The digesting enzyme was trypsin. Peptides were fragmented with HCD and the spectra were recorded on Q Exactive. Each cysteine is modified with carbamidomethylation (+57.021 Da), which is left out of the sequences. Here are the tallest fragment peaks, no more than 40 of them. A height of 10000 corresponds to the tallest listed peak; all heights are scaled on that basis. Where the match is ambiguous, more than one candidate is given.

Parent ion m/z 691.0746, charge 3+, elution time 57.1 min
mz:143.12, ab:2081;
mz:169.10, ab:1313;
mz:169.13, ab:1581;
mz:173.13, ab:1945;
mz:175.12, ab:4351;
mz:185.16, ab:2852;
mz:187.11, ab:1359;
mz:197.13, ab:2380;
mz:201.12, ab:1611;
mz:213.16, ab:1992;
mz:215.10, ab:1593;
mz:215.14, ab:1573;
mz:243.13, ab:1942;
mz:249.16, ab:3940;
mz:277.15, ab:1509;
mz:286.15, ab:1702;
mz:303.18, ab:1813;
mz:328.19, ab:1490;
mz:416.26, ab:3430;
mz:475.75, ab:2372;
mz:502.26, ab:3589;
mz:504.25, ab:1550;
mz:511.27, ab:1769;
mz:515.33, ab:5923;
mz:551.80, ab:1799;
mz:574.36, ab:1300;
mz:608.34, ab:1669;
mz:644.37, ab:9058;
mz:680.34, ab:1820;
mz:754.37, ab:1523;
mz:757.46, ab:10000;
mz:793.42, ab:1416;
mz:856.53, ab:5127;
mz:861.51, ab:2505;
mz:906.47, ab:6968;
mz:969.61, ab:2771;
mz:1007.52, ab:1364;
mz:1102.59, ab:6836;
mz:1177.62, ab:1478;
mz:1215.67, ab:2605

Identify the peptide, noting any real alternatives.
  AVGLAHEDLPVLVLEVIQR 90%

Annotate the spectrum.
143.12: a2
169.13: internal PV-CO
175.12: y1
185.16: internal VL-CO
197.13: internal PV
213.16: internal VL
215.14: internal LE-CO
243.13: internal LE
286.15: y2-NH3
303.18: y2
416.26: y3
502.26: b10²⁺
515.33: y4
551.80: b11²⁺
608.34: b12²⁺
644.37: y5
757.46: y6
856.53: y7
906.47: b9
969.61: y8
1102.59: b11
1215.67: b12

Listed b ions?
b9, b10, b11 and b12.

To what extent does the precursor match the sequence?
The expected m/z is 691.0685, making the error +8.8 ppm.

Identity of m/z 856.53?
Ion y7 is the peak at m/z 856.53: the last 7 residues (VLEVIQR), charge 1+.

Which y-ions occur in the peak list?
y1, y2, y3, y4, y5, y6, y7 and y8.